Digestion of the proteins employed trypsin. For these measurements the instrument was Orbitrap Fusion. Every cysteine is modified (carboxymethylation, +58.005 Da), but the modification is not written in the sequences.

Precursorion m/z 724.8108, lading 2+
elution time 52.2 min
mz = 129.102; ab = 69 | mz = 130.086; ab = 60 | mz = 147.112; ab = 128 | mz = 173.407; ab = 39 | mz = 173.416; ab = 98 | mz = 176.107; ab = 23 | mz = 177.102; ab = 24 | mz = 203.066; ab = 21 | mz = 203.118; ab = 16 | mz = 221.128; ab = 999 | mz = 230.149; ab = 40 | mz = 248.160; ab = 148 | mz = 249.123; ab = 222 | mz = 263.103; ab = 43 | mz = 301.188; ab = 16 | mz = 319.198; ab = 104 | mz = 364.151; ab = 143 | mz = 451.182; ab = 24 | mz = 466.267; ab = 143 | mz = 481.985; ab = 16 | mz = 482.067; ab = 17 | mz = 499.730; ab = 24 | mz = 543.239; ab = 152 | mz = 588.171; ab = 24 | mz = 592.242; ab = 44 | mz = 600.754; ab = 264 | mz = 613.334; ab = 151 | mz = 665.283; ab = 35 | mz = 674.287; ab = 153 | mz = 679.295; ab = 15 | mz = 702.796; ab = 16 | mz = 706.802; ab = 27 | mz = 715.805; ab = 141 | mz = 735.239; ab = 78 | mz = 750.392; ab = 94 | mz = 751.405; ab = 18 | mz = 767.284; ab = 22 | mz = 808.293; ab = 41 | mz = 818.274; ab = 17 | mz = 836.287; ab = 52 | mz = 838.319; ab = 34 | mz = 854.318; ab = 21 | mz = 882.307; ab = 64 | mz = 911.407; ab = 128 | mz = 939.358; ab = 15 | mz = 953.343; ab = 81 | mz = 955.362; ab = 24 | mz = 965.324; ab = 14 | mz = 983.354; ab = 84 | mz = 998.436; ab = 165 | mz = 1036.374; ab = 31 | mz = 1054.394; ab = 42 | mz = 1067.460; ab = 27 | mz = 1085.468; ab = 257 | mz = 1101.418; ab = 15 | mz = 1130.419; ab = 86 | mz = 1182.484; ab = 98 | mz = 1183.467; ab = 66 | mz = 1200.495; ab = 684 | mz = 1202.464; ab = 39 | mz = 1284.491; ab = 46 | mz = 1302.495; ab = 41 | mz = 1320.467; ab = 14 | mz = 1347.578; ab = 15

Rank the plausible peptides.
1) TFDSSCHFFATK (almost certain, 99%)

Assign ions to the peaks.
129.10 (y(1)-H2O+), 130.09 (y(1)-NH3+), 147.11 (y(1)+), 203.07 (int(DS)), 221.13 (a(2)+), 230.15 (y(2)-H2O+), 248.16 (y(2)+), 249.12 (b(2)+), 263.10 (int(FD)), 301.19 (y(3)-H2O+), 319.20 (y(3)+), 364.15 (b(3)+), 451.18 (b(4)+), 466.27 (y(4)+), 543.24 (y(9)++), 592.24 (y(10)-NH3++), 600.75 (y(10)++), 613.33 (y(5)+), 665.28 (y(11)-H2O++), 674.29 (y(11)++), 715.81 (p-H2O++), 750.39 (y(6)+), 808.29 (a(7)+), 818.27 (b(7)-H2O+), 836.29 (b(7)+), 911.41 (y(7)+), 955.36 (a(8)+), 983.35 (b(8)+), 998.44 (y(8)+), 1067.46 (y(9)-H2O+), 1085.47 (y(9)+), 1130.42 (b(9)+), 1182.48 (y(10)-H2O+), 1200.50 (y(10)+), 1284.49 (b(11)-H2O+), 1347.58 (y(11)+)

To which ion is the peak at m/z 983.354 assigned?
The ion at m/z 983.354 is b(8)+, corresponding to the first 8 residues (TFDSSCHF), charge 1+.

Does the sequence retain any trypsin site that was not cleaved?
Zero.